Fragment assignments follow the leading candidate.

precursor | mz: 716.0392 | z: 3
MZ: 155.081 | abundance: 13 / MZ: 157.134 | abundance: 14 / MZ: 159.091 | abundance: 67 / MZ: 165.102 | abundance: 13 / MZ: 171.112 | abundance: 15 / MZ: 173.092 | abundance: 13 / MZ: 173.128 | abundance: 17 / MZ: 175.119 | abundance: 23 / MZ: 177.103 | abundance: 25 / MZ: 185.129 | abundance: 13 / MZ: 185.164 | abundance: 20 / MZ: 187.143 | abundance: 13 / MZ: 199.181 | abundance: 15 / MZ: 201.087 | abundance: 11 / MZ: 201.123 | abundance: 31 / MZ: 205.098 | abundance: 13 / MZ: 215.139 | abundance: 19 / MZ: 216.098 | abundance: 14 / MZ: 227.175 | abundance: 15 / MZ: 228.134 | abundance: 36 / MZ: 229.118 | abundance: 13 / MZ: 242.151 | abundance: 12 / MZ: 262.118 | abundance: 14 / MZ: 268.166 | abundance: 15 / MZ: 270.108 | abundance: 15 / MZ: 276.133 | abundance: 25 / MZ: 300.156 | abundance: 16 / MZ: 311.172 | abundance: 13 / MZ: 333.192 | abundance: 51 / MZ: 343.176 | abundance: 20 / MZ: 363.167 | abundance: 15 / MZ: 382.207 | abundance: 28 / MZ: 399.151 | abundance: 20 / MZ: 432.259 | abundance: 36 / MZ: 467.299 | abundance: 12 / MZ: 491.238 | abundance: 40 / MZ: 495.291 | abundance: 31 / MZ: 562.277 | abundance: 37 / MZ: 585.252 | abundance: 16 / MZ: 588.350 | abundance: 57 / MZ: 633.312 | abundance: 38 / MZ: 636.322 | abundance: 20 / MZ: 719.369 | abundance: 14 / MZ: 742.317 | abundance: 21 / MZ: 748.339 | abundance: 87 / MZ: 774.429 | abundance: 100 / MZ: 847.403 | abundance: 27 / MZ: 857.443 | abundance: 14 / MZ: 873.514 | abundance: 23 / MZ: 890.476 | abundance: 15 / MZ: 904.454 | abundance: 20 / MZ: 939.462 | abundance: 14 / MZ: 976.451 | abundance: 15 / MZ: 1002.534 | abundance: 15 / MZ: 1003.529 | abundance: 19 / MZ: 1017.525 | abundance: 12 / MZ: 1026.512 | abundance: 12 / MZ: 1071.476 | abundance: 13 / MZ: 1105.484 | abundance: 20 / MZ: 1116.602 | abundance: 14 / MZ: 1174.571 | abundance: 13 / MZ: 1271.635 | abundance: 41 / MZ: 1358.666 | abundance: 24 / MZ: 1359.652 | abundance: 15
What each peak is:
mz,ion
333.192,y2 +WK
432.259,y3 +V
588.350,y5 +GV
774.429,y6 +W
1002.534,y8 +EV
1174.571,y10 +GD
1271.635,y11 +P
636.322,y11^2+
1358.666,y12 +S
228.134,b3 +GGI
382.207,b5-H2O
495.291,b6-H2O
857.443,b9-H2O
242.151,internal GIA
270.108,internal PGD
343.176,internal VWG
363.167,internal FQS
399.151,internal PGDE
159.091,imm W
1003.529,y8 iso1
Candidates, best first:
  GGIATIFQSPGDEVWGVVWK (0.99)
PTMs: none
Mass error: +2.9 ppm
Matched intensity: 43%
Bonds covered: 9 of 19
Source protein: Gamma-glutamylcyclotransferase (GGCT, O75223)
Protein positions: 66-85
Organism: Homo sapiens
Observed mass: 2145.096 Da
Stretches of unproven order: G1-I3, A4-Q8, G11-D12, E13-V14, G16-V17, W19-K20

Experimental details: The sample was sourced from Homo sapiens. The sample: strain: OVISE; material: cultured cells; genotype: ARID1A mutant with tet-inducible wild-type ARID1A; treatment: doxycycline (ARID1A induction); dose: 1 µg/ml; time: 96 h; medium: RPMI 1640 with 10% fetal calf serum. Ions fragmented via HCD.